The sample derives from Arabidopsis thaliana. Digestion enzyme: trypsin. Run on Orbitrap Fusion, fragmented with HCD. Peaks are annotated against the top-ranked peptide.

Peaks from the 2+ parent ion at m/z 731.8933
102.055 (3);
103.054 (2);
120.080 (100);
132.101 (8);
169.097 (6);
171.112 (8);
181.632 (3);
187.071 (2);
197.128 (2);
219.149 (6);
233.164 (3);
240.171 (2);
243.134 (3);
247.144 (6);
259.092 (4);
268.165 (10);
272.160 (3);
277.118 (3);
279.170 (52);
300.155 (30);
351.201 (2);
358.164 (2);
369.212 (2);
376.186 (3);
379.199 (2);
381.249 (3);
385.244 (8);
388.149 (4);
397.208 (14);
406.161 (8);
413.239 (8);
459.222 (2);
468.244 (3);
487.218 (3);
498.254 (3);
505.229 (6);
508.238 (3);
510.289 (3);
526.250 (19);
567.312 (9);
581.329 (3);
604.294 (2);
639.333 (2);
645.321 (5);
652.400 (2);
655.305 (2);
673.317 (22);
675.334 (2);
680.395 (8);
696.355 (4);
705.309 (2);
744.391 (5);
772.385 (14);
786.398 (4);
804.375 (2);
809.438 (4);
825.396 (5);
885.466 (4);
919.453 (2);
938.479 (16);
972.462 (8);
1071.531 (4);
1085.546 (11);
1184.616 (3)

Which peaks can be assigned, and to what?
imm F = 120.08, y2 = 279.17, b3 = 300.16, int. PAVEEF = 673.32, int. PAVEE = 526.25, b9 = 938.48, int. GEIP = 397.21, b10 = 1085.55, int. PAV = 268.17, y1 = 132.10, b2 = 171.11, int. EEF = 406.16, a4 = 385.24, b4 = 413.24, b7 = 680.40, int. PA = 169.10, int. FV-CO = 219.15, int. VEEF = 505.23, int. FV = 247.14, b8 = 809.44, int. EEF-H2O = 388.15, int. EE = 259.09, b5 = 510.29, int. EF = 277.12, a3 = 272.16, b11 = 1184.62, b6 = 581.33, imm E = 102.06, int. EI = 243.13, int. EFV = 376.19, int. IPAV = 381.25, a7 = 652.40, int. GE = 187.07

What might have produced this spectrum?
IGEIPAVEEFVFL (confidence 99%)

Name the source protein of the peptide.
D-3-phosphoglycerate dehydrogenase 1, chloroplastic (PGDH1, O49485), residues 589 to 601 (other genes whose proteins hold it: 1).

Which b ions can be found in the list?
b2, b3, b4, b5, b6, b7, b8, b9, b10 and b11.